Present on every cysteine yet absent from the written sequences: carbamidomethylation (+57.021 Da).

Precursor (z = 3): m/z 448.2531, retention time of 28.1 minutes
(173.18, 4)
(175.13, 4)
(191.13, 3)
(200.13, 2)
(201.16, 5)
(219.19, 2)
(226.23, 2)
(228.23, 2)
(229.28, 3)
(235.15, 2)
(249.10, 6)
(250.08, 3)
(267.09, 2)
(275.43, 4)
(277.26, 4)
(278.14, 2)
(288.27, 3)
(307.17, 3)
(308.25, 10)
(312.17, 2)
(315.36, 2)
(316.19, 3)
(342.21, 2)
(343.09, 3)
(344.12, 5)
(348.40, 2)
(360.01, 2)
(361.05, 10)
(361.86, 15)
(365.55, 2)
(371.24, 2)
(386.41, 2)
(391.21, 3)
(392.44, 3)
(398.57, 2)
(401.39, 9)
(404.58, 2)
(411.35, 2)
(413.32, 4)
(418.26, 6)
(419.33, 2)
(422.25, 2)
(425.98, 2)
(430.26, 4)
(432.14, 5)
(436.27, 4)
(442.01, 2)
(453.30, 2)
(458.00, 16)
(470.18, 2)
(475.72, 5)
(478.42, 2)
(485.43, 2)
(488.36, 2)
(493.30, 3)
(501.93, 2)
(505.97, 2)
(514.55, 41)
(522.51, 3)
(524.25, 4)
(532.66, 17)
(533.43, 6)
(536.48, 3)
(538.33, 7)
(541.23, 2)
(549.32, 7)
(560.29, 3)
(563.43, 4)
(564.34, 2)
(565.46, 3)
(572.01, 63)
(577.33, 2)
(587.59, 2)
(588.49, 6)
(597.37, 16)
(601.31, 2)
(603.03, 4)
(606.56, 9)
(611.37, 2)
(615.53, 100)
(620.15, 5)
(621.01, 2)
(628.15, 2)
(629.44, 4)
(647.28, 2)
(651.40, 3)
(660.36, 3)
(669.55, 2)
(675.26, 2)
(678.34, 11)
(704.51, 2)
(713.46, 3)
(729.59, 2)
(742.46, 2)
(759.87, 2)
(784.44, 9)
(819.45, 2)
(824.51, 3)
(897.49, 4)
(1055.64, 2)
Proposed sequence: LSDLIADRVNAR [99%]
Mods: none; Molecular formula: C56H99N19O19; Theoretical neutral mass: 1341.7365 Da; Share of listed intensity explained: 50%; Cleavages seen: 6 of 11; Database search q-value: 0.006; Measured neutral mass: 1341.737 Da; Residues the ladder does not order: L1-S2, A6-D7, R8-A11
Fragment assignments: a(2) (173.18), y(1) (175.13), b(2) (201.16), y(5)(2+) (308.25), b(3) (316.19), y(7)(2+) (401.39), y(8)(2+) (458.00), y(9)(2+) (514.55), y(10)(2+) (572.01), y(5)-18 (597.37), y(11)-18(2+) (606.56), y(11)(2+) or y(5) (615.53), y(7)-17 (784.44)

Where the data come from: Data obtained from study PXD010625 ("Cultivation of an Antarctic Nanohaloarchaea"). Sample conditions: run type: fraction series; organism: Candidatus Nanohaloarchaeum antarcticus with Halorubrum lacusprofundi (enrichment co-culture); material: cells (whole cell protein extract); extract: SDS-PAGE gel slice, in-gel trypsin digest; fraction: gel slice 95-175 kDa. The protease used was trypsin. The measurements were made on Orbitrap Fusion Lumos. Low-resolution MS/MS; allow 0.5 m/z on fragment masses.